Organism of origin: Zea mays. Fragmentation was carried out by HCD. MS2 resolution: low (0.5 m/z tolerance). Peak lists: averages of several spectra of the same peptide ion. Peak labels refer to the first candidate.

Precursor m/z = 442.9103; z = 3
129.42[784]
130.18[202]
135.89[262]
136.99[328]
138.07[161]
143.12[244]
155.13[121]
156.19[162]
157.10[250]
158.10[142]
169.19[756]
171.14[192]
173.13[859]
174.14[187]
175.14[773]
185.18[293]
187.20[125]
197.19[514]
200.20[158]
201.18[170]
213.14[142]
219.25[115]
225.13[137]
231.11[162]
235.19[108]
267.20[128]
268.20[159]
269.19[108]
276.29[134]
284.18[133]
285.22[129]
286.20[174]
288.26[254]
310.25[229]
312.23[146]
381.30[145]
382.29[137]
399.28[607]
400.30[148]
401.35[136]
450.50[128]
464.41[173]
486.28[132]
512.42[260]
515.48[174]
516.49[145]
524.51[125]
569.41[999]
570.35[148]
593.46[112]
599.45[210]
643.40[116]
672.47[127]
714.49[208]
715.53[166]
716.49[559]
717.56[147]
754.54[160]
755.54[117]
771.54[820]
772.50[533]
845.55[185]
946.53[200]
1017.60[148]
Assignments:
- 175.14: y1 +R
- 312.23: y2 +H
- 399.28: y3 +S
- 200.20: y3²⁺
- 512.42: y4 +L
- 569.41: y5 +G
- 716.49: y6 +F
- 845.55: y7 +E
- 946.53: y8 +T
- 1017.60: y9 +A
- 197.19: b2 +PV
- 310.25: b3 +L
- 381.30: b4 +A
- 169.19: a2
- 400.30: y3+i
- 570.35: y5+i
- 717.56: y6+i
Candidate: PVLATEFGLSHR, probability 0.99
Chemical formula: C60H95N17O17
Calculated monoisotopic mass: 1325.7092 Da
Intensity explained: 38%
Stretches of unproven order: P1-V2